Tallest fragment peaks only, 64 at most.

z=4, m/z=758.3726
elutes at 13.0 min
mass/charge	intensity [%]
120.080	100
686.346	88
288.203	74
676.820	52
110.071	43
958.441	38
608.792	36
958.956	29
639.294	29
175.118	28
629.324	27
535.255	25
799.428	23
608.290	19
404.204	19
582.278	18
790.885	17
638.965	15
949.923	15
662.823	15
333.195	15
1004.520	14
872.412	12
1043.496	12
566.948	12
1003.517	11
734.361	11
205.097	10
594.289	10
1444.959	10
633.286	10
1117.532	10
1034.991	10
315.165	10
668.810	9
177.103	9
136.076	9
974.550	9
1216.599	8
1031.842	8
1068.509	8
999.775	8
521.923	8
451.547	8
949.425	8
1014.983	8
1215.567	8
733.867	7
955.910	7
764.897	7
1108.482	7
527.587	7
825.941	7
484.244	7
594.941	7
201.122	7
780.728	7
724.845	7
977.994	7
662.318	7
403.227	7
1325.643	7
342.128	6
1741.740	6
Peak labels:
mz,ion
110.071,immonium H
120.080,immonium F
136.076,immonium Y
175.118,y1
177.103,GF-CO internal
205.097,GF internal
288.203,y2
315.165,y5++
342.128,PED internal
403.227,y3
404.204,b4++
451.547,b8+++
608.290,b7++
629.324,y5
638.965,b13+++
639.294,b13+++ iso1
676.820,b8++
686.346,y6
724.845,b9-NH3++
799.428,y7
949.425,b13-NH3++
949.923,b13-NH3++ iso1
1003.517,y9
1004.520,y9 iso1
1068.509,b6
1215.567,b7
Best candidate: [TMTpro]-YSHDFNFHINYGDLGFLGPEDLR
How sure: 99%
Calculated mass: 3029.4633 Da
Mass error: -0.6 ppm
Explained intensity: 59%
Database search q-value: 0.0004
Protein: Hypoxia up-regulated protein 1 (HYOU1, Q9Y4L1)
Position in protein: 487-509
Observed mass: 3029.461 Da
Residues whose order the peaks leave open: Y1-D4, F5-N6, I9-D13, G15-F16, P19-E20

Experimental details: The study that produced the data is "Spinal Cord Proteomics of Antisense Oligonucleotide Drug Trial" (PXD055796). The biological material was derived from Homo sapiens. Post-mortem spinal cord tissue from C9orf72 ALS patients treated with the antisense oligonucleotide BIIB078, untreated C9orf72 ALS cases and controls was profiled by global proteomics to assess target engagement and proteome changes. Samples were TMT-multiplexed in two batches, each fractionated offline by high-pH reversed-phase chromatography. The digestion used trypsin. Peptides were fragmented with HCD and the spectra were recorded on Orbitrap Astral.